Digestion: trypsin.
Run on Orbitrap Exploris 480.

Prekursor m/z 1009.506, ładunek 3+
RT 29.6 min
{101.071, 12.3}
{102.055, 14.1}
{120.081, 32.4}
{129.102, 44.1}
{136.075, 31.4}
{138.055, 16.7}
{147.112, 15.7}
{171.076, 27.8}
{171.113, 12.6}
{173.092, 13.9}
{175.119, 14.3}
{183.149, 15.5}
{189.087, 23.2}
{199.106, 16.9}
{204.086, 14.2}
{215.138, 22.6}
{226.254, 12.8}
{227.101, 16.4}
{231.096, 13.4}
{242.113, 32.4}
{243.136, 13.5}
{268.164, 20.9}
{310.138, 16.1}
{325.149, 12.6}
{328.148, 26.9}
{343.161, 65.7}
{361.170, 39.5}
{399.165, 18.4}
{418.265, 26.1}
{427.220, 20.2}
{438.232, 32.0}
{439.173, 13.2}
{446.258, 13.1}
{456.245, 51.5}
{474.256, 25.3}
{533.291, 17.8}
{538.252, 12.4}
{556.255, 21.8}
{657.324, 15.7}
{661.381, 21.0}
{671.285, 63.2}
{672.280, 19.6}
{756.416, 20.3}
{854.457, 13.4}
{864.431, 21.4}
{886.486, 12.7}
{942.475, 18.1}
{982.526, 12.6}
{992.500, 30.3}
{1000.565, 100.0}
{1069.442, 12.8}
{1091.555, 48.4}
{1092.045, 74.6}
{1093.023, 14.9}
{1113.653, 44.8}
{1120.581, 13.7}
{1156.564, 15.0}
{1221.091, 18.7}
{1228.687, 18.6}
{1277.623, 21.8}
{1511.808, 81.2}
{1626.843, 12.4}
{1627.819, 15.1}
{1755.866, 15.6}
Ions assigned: 102.055 = imm. E, 129.102 = y1-H2O, 147.112 = y1, 171.076 = b2-H2O, 171.113 = int. GL, 173.092 = int. TA, 189.087 = b2, 199.106 = int. PT, 215.138 = int. TL, 227.101 = int. EP, 231.096 = int. TE, 242.113 = b3-H2O, 243.136 = int. IE, 310.138 = int. EPT-H2O, 328.148 = int. EPT, 343.161 = b4-H2O, 361.170 = b4, 399.165 = int. DPW, 418.265 = y4, 427.220 = int. PTEV, 446.258 = a5, 456.245 = b5-H2O, 474.256 = b5, 533.291 = y5, 661.381 = y6, 671.285 = int. PTEVED, 756.416 = y13++, 886.486 = y8-NH3, 942.475 = b9, 992.500 = y17++, 1000.565 = y9, 1091.555 = y19++, 1113.653 = y10, 1228.687 = y11, 1511.808 = y13, 1626.843 = y14, 1755.866 = y15
Rank 1: STATLIEEPTEVEDPWDLPELKDTGLK, 99%
Mods: none | Molecular formula: C134H212N30O49 | Calculated monoisotopic mass: 3025.5019 Da | Specificity: one end was not made by the enzyme | Residues whose order the peaks leave open: S1-T2, A3-T4, I6-E8, E11-V12, P15-W16, P19-L21, T24-L26